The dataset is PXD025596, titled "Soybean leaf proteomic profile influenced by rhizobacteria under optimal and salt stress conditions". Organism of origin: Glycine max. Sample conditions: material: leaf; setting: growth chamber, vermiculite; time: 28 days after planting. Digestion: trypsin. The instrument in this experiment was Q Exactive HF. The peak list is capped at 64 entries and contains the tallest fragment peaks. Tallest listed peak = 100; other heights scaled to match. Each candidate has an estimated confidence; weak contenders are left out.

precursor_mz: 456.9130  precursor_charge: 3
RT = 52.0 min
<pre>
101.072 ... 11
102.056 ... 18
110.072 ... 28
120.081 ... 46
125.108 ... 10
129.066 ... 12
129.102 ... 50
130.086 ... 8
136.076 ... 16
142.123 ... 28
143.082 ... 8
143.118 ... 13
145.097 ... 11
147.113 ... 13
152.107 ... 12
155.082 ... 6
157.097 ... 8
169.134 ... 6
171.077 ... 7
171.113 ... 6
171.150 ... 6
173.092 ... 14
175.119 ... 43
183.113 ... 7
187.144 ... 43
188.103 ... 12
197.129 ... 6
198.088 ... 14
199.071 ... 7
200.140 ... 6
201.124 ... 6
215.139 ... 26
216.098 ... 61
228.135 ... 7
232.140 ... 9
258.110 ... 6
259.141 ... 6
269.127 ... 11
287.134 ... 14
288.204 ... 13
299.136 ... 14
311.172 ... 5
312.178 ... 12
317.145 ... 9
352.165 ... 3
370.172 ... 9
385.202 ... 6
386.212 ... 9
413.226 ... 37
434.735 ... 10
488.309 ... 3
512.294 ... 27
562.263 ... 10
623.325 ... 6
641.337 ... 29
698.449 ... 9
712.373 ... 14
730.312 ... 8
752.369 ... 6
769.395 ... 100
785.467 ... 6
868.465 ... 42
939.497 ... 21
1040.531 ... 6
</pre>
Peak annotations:
m/z 175.119: y1
m/z 312.178: y2
m/z 413.226: y3
m/z 512.294: y4
m/z 641.337: y5
m/z 712.373: y6
m/z 769.395: y7
m/z 385.202: y7++
m/z 868.465: y8
m/z 434.735: y8++
m/z 939.497: y9
m/z 215.139: b2
m/z 623.325: y5-H2O
m/z 752.369: y7-NH3
m/z 197.129: b2-H2O
m/z 311.172: b3-H2O
m/z 187.144: a2
m/z 101.072: int GA-CO
m/z 129.066: int GA
m/z 129.102: int VG-CO
m/z 143.118: int AV-CO
m/z 145.097: int TA-CO
m/z 155.082: int TA-H2O
m/z 157.097: int VG
m/z 171.113: int AV
m/z 173.092: int TA
m/z 183.113: int VT-H2O
m/z 188.103: int TN-CO
m/z 198.088: int TN-H2O
m/z 201.124: int VT
m/z 216.098: int TN
m/z 228.135: int AVG
m/z 258.110: int GAE
m/z 269.127: int NTA-H2O
m/z 287.134: int NTA
m/z 299.136: int TNT-H2O
m/z 317.145: int TNT
m/z 102.056: imm E
m/z 110.072: imm H
Peptide: LTNTAVGAEVTHR
Chance of being right: 99%
Modified residues: none
Calculated monoisotopic mass: 1367.7157 Da
Matched intensity: 74%
Bond coverage: 10 of 12